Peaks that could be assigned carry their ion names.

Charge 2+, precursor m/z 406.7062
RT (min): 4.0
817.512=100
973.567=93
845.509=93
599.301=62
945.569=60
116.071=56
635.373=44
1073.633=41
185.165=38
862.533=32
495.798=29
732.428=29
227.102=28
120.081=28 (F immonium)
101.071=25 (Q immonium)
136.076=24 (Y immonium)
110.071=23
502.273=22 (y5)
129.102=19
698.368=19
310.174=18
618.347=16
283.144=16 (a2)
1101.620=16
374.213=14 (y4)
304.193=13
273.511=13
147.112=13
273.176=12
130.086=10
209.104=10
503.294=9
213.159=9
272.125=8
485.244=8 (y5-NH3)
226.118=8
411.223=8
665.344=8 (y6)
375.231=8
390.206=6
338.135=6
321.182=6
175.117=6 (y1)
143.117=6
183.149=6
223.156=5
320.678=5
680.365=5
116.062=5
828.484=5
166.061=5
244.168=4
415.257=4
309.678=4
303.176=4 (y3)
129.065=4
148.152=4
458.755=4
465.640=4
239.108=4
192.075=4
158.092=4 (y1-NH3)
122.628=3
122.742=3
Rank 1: FYQAAGR
Confidence: 90%
Molecular formula: C37H53N11O10
Error: +0.2 ppm
Matched intensity: 13%
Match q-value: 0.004
Neutral mass: 811.398 Da
Stretches of unproven order: A5-G6

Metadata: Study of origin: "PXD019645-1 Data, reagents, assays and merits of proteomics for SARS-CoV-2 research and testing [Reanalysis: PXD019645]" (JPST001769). Digestion protease: trypsin. Note that the instrument was Orbitrap Fusion Lumos.